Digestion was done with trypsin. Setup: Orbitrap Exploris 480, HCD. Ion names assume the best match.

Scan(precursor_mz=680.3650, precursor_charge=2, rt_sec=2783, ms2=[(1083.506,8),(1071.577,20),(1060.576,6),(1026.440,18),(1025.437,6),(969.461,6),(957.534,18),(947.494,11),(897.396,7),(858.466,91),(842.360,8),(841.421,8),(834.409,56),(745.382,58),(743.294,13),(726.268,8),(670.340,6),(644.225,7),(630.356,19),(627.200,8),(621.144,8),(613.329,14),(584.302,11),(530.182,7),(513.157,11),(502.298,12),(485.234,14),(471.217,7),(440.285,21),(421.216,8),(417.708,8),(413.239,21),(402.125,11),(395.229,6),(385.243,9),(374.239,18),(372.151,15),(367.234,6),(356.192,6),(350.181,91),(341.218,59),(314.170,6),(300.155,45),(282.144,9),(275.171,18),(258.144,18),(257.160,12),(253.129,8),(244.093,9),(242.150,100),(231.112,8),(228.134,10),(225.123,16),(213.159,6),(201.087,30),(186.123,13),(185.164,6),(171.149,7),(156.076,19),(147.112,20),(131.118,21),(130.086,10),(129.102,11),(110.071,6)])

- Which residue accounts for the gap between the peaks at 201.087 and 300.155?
  Delta = 99.068; match: valine (V) (residue mass 99.068).

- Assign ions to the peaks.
  y1 (156.076) | y2 (253.129) | y3 (350.181) | y4 (421.216) | y9 (834.409) | y9++ (417.708) | y10 (947.494) | y11 (1060.576) | b2 (201.087) | b3 (300.155) | b4 (413.239) | b3-H2O (282.144) | b4-H2O (395.229) | a4 (385.243) | int PSASAA (485.234) | immonium H (110.071)

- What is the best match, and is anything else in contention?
  EAVILPSASAAPPH - 99%

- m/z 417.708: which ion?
  mz=417.708; ion=y9++; description=the last 9 residues (PSASAAPPH), charge 2+

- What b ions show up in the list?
  b2, b3 and b4.

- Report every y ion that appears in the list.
  y1, y2, y3, y4, y9, y10 and y11.